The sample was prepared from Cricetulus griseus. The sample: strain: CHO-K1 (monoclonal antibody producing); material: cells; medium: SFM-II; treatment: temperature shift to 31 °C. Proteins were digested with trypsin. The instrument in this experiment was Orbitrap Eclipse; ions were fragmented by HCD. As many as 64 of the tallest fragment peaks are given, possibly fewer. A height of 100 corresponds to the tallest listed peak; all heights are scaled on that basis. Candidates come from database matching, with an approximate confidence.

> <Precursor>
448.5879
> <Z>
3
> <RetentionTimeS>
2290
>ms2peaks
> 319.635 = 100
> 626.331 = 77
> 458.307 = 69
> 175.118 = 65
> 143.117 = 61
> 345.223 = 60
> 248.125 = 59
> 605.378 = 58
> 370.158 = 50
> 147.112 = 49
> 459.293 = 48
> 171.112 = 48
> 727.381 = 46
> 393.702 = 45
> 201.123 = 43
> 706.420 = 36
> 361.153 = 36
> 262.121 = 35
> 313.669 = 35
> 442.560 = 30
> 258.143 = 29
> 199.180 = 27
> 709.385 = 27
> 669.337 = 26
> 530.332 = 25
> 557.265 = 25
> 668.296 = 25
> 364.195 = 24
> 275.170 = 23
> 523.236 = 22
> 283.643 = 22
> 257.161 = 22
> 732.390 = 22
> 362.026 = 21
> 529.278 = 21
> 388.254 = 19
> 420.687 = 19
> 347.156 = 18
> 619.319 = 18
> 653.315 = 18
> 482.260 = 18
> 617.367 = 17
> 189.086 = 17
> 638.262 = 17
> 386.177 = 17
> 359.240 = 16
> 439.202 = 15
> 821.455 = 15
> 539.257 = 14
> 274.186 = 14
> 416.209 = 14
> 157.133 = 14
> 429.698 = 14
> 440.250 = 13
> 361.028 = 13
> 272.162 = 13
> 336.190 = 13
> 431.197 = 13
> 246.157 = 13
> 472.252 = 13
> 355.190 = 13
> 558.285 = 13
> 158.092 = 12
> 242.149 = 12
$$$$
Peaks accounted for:
147.11	y1
459.29	y4
258.14	y2-NH3
709.39	b6-H2O
530.33	y5
275.17	y2
257.16	y2-H2O
732.39	y7
388.25	y3
617.37	y6
Proposed peptide: LKELQDSAAIQK (0.90)
Modified residues: none
Molecular formula: C58H102N16O20
Calculated mass: 1342.7456 Da
Error: -2.8 ppm
Explained intensity: 15%
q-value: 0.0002
Order not shown by the fragments: L1-Q5
Further peaks fit a co-eluting peptide: NRDHDTFLAVR (3+, m/z 448.56): y1 175.12, y2 274.19, y3 345.22, b3 386.18, y4 458.31, b4 523.24, y5 605.38, b5 638.26, y7 821.46